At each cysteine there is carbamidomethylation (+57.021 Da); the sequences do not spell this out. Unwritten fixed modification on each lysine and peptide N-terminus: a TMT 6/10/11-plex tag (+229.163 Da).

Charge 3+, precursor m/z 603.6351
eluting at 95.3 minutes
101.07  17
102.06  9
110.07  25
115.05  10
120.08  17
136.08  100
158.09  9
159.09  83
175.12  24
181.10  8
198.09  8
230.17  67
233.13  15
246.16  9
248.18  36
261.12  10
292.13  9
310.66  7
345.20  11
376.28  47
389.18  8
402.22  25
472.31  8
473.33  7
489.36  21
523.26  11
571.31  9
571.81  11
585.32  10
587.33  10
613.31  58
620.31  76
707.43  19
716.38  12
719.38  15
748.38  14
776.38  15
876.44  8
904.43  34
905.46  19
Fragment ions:
m/z 175.12: y1+ +R
m/z 523.26: y4+ +YQG
m/z 620.31: y5+ +P
m/z 310.66: y5++
m/z 719.38: y6+ +V
m/z 905.46: y7+ +W
m/z 345.20: b1+ +D
m/z 402.22: b2+ +G
m/z 613.31: b4+ +PN
m/z 776.38: b5+ +Y
m/z 904.43: b6+ +Q
m/z 158.09: y1-NH3+
m/z 585.32: a4+
m/z 748.38: a5+
m/z 876.44: a6+
m/z 233.13: internal PY-CO
m/z 261.12: internal PY
m/z 292.13: internal YQ
m/z 389.18: internal PYQ
m/z 101.07: imm(Q)
m/z 136.08: imm(Y)
m/z 159.09: imm(W)
m/z 230.17: intact tag
Candidate peptides:
#1 DGPNYQWVPYQGR, probability 99%
Mods: only the fixed ones
Molecular formula: C80[13C]4H118N21[15N]O23
Error: -0.6 ppm
Bonds covered: 9 of 12
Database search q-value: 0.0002
Source protein: Semaphorin-3A (Sema3a, O08665)
Precursor neutral mass: 1807.883 Da

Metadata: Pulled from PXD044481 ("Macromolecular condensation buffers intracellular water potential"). Derived from Mus musculus. Sample details: material: primary lung fibroblasts; tmt channels: control, hypoosmotic, hyperosmotic, low temperature, high temperature (duplicates) mixed in one run. The protease here was trypsin. Fragment spectra were generated by HCD and measured on Q Exactive.